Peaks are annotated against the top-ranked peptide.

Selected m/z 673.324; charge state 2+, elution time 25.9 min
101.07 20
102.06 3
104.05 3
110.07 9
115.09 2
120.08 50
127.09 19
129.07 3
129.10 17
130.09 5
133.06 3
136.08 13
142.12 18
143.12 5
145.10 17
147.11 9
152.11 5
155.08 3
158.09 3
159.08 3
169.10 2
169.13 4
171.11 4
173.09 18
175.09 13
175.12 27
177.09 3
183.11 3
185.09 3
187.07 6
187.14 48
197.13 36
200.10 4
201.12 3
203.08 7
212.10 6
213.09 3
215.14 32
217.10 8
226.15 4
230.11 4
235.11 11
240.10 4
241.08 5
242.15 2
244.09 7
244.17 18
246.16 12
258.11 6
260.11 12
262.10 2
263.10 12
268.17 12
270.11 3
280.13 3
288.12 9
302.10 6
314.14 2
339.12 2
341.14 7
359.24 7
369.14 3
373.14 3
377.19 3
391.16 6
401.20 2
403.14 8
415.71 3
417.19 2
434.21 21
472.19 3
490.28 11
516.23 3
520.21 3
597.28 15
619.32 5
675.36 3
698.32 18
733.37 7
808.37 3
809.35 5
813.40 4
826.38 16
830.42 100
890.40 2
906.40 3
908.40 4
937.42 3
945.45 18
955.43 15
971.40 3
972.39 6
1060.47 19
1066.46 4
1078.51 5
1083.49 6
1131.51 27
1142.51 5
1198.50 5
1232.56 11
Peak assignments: 175.12 y(1) | 246.16 y(2) | 359.24 y(3) | 490.28 y(4) | 619.32 y(5) | 733.37 y(6) | 830.42 y(7) | 415.71 y(7)(2+) | 945.45 y(8) | 1060.47 y(9) | 1131.51 y(10) | 1232.56 y(11) | 215.14 b(2) | 401.20 b(4) | 516.23 b(5) | 158.09 y(1)-NH3 | 813.40 y(7)-NH3 | 197.13 b(2)-H2O | 268.17 b(3)-H2O | 187.14 a(2) | 145.10 internal TA-CO | 155.08 internal TA-H2O | 159.08 internal AD-CO | 173.09 internal TA | 185.09 internal DP-CO | 187.07 internal AD | 212.10 internal PN | 213.09 internal DP | 244.09 internal NE | 270.11 internal TAD-H2O | 288.12 internal TAD | 302.10 internal ADD | 341.14 internal PNE | 403.14 internal TADD | 472.19 internal PNEM | 102.06 imm(E) | 104.05 imm(M)
Suggested sequence: ITADDPNEMIAR, probability 99%
Modified residues: none; Chemical formula: C55H92N16O21S; Calculated mass: 1344.6344 Da; Backbone bonds with an ion: 11 of 11; Specificity: one end was not made by the enzyme

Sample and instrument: Sample source (organism): Prorocentrum donghaiense. Recorded for this sample: material: cells (field phytoplankton); setting: coastal sea, dinoflagellate bloom area; extract: tryptic peptides, high-pH reversed-phase fraction. The proteins were cleaved with trypsin. The mass spectrometer used was Q Exactive HF, with HCD as the fragmentation method.